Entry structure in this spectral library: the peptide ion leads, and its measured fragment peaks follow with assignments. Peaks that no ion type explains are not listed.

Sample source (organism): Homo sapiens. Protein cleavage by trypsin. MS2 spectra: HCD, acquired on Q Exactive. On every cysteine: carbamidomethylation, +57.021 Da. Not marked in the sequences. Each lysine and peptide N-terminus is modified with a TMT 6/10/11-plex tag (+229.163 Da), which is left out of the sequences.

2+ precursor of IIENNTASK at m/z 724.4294
	{230.170, 100} "cleaved tag"
	{243.133, 1} "internal IE"
	{315.259, 28} "a1"
	{343.254, 53} "b1"
	{376.275, 16} "y1"
	{428.343, 2} "a2"
	{456.338, 20} "b2"
	{463.307, 21} "y2"
	{534.344, 14} "y3"
	{557.386, 5} "a3"
	{585.380, 14} "b3"
	{635.391, 9} "y4"
	{699.425, 9} "b4"
	{715.919, 15} "p-NH3(2+)"
	{732.415, 2} "y5-NH3"
	{749.435, 6} "y5"
	{785.475, 4} "a5"
	{813.462, 8} "b5"
	{846.448, 2} "y6-NH3"
	{863.478, 11} "y6"
	{914.513, 5} "b6"
	{974.507, 2} "y7-H2O"
	{985.550, 6} "b7"
	{992.519, 14} "y7"
	{1072.578, 2} "b8"
	{1073.579, 2} "b8 M+1"
	{1105.602, 16} "y8"
Probability: 0.99

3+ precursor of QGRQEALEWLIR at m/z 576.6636
	{158.092, 15} "y1-NH3"
	{159.092, 52} "imm W"
	{175.119, 68} "y1"
	{230.170, 31} "cleaved tag"
	{271.176, 17} "y2-NH3"
	{286.179, 19} "b3(2+)"
	{288.203, 10} "y2"
	{316.130, 5} "internal EW"
	{341.694, 11} "b4-NH3(2+)"
	{358.228, 13} "b1"
	{384.261, 5} "y3-NH3"
	{401.287, 13} "y3"
	{406.216, 5} "b5-NH3(2+)"
	{414.730, 20} "b5(2+)"
	{415.253, 11} "b2"
	{429.213, 6} "internal LEW"
	{450.248, 22} "b6(2+)"
	{506.790, 15} "b7(2+)"
	{554.324, 19} "b3-NH3"
	{570.809, 5} "y9-NH3(2+)"
	{570.990, 6} "p-NH3(3+)"
	{571.312, 100} "b8(2+)"
	{571.355, 6} "b3"
	{587.367, 35} "y4"
	{664.350, 33} "b9(2+)"
	{682.383, 16} "b4-NH3"
	{698.399, 6} "y5-H2O"
	{716.409, 24} "y5"
	{720.892, 17} "b10(2+)"
	{811.429, 16} "b5-NH3"
	{829.494, 19} "y6"
	{882.458, 9} "b6-NH3"
	{900.530, 25} "y7"
	{1029.573, 10} "y8"
	{1113.621, 5} "a8"
	{1141.618, 20} "b8"
	{1157.630, 13} "y9"
	{1353.724, 7} "y11-NH3"
Probability: 0.99

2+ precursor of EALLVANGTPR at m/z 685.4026
	{158.093, 15} "y1-NH3"
	{175.119, 46} "y1"
	{230.170, 100} "cleaved tag"
	{255.145, 60} "y2-NH3"
	{272.172, 22} "y2"
	{298.213, 6} "internal ALL"
	{331.218, 29} "a1"
	{359.213, 47} "b1"
	{402.255, 16} "a2"
	{430.250, 47} "b2"
	{515.339, 12} "a3"
	{527.259, 5} "y5-NH3"
	{543.334, 64} "b3"
	{544.283, 6} "y5"
	{615.322, 17} "y6"
	{628.424, 6} "a4"
	{656.418, 79} "b4"
	{676.397, 19} "p-H2O(2+)"
	{714.390, 19} "y7"
	{727.494, 4} "a5"
	{755.487, 46} "b5"
	{826.524, 22} "b6"
	{827.469, 22} "y8"
	{940.561, 21} "b7"
	{997.586, 10} "b8"
	{1011.596, 31} "y10"
	{1098.635, 8} "b9"
Probability: 0.99

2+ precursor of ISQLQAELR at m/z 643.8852
	{158.092, 12} "y1-NH3"
	{175.119, 35} "y1"
	{216.098, 10} "internal SQ"
	{230.170, 100} "cleaved tag"
	{242.150, 7} "internal QL"
	{271.176, 11} "y2-NH3"
	{288.203, 56} "y2"
	{315.259, 21} "a1"
	{343.255, 21} "b1"
	{430.286, 10} "b2"
	{488.282, 3} "y4"
	{530.351, 23} "a3"
	{540.335, 3} "b3-H2O"
	{558.346, 39} "b3"
	{616.341, 3} "y5"
	{635.372, 4} "p-NH3(2+)"
	{671.429, 24} "b4"
	{729.421, 3} "y6"
	{771.492, 3} "a5"
	{799.488, 23} "b5"
	{857.486, 2} "y7"
	{870.524, 10} "b6"
	{944.516, 33} "y8"
	{971.573, 7} "a7"
	{999.567, 22} "b7"
Probability: 0.99

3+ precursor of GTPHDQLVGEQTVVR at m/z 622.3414
	{158.092, 6} "y1-NH3"
	{175.119, 24} "y1"
	{230.170, 42} "cleaved tag"
	{235.119, 3} "internal PH"
	{244.093, 6} "internal DQ"
	{257.159, 3} "y2-NH3"
	{311.679, 37} "b4(2+)"
	{315.131, 3} "internal GEQ"
	{350.147, 3} "internal PHD"
	{360.245, 12} "a2"
	{369.192, 100} "b5(2+)"
	{388.239, 59} "b2"
	{433.222, 77} "b6(2+)"
	{474.304, 5} "y4"
	{481.251, 4} "b7-NH3(2+)"
	{485.294, 6} "b3"
	{489.765, 4} "b7(2+)"
	{602.363, 12} "y5"
	{737.377, 20} "b5"
	{788.427, 59} "y7"
	{887.492, 39} "y8"
	{1000.584, 20} "y9"
	{1128.631, 10} "y10"
	{1243.667, 5} "y11"
Probability: 0.99

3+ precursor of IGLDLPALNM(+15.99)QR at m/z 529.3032
	{141.102, 9} "internal PA-CO"
	{158.092, 1} "y1-NH3"
	{169.097, 9} "internal PA"
	{175.119, 8} "y1"
	{230.170, 19} "cleaved tag"
	{282.181, 2} "internal LPA"
	{286.151, 3} "y2-NH3"
	{303.177, 4} "y2"
	{315.259, 7} "a1"
	{343.254, 10} "b1"
	{386.215, 2} "y3-CH4SO"
	{391.219, 2} "y7-CH4SO(2+)"
	{400.276, 13} "b2"
	{423.218, 2} "y7(2+)"
	{450.213, 2} "y3"
	{485.365, 4} "a3"
	{500.258, 15} "y4-CH4SO"
	{513.362, 10} "b3"
	{564.257, 6} "y4"
	{613.342, 19} "y5-CH4SO"
	{628.387, 100} "b4"
	{677.340, 6} "y5"
	{684.380, 21} "y6-CH4SO"
	{713.476, 4} "a5"
	{741.471, 18} "b5"
	{748.377, 8} "y6"
	{781.432, 25} "y7-CH4SO"
	{838.524, 2} "b6"
	{845.431, 4} "y7"
Probability: 0.99